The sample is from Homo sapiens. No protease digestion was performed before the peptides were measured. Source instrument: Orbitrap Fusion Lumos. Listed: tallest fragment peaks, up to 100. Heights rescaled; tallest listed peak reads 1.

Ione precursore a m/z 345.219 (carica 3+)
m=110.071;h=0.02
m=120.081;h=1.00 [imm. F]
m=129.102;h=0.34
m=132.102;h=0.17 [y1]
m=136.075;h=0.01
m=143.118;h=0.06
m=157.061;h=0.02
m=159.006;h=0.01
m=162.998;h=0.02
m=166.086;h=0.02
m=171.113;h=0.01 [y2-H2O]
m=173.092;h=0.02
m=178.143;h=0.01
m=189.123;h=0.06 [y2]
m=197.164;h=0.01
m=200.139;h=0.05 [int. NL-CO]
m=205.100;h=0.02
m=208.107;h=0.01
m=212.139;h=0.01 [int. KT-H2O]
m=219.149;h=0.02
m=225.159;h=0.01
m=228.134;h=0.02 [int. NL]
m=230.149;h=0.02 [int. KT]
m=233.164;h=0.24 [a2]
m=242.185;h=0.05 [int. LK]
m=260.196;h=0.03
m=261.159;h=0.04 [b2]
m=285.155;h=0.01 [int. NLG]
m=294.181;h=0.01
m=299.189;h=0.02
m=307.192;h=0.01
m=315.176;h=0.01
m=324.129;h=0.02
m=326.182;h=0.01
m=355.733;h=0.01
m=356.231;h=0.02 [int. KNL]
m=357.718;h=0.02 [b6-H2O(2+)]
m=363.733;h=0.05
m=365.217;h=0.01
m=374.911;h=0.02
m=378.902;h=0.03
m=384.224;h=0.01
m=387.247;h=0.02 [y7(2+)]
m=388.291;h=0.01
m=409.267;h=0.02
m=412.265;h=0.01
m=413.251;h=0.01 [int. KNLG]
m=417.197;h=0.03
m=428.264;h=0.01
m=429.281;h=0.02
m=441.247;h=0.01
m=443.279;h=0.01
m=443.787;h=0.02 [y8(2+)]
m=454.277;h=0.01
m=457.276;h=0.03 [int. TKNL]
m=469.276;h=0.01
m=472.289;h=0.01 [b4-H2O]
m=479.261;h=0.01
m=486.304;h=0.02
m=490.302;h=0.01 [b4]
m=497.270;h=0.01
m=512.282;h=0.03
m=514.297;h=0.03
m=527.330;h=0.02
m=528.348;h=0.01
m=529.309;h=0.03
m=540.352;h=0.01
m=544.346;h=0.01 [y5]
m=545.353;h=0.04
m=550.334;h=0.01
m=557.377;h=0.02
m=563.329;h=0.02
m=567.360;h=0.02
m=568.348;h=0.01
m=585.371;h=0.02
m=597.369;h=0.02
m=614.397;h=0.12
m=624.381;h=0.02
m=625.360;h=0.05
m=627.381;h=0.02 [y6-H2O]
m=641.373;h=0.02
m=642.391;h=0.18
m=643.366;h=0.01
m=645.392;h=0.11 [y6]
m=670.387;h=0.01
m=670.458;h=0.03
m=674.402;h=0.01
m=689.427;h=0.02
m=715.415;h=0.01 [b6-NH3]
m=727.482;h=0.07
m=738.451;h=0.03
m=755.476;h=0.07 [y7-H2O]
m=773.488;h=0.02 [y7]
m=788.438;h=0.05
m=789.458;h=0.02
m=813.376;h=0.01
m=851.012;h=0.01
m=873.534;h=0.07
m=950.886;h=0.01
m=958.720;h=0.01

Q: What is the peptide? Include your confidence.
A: FLKTKNLGL - 0.99

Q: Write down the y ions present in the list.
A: y1, y2, y5, y6, y7 and y8.